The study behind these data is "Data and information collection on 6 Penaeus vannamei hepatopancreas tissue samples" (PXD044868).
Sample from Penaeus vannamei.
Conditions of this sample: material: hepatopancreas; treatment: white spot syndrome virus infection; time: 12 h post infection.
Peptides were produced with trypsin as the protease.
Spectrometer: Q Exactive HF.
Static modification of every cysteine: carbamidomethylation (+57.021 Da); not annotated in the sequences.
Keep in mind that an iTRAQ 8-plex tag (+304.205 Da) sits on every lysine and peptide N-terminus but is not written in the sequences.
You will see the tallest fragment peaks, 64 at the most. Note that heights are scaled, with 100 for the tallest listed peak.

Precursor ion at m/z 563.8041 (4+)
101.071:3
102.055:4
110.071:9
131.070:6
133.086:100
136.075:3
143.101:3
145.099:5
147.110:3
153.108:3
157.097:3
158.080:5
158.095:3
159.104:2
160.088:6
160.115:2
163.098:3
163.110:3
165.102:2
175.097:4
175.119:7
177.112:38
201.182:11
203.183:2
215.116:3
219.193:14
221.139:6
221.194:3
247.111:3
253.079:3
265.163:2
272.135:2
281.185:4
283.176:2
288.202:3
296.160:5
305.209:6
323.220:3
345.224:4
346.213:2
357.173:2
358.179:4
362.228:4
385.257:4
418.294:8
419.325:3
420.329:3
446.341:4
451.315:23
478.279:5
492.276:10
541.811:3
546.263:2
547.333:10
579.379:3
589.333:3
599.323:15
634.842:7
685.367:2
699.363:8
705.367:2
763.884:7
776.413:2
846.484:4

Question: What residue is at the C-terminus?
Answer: Lysine, i.e. K.

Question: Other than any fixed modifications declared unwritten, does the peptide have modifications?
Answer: The answer is no.

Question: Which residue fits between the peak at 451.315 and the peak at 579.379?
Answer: The step is 128.064; glutamine (Q) has residue mass 128.059 and matches it.

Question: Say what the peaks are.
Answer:
- y1 +K, 451.32
- y2 +Q, 579.38
- b1 +L, 418.29
- b5, 846.48
- b6(2+) +H, 492.28
- b7(2+) +V, 541.81
- b8(2+) +D, 599.32
- b9(2+) +A, 634.84
- b10(2+) +E, 699.36
- b11(2+) +E, 763.88
- immonium Q, 101.07
- immonium E, 102.06
- immonium H, 110.07

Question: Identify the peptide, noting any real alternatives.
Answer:
#1 LIEEGHVDAEEFQK, probability 99%

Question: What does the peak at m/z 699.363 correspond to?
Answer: The annotation at m/z 699.363 is b10(2+), which stands for the first 10 residues (LIEEGHVDAE), charge 2+.

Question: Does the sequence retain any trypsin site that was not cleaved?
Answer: There are none.

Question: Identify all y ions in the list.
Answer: y1 and y2.

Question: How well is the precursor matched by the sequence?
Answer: The calculated m/z equals 563.8059; accordingly, the error equals -3.2 ppm.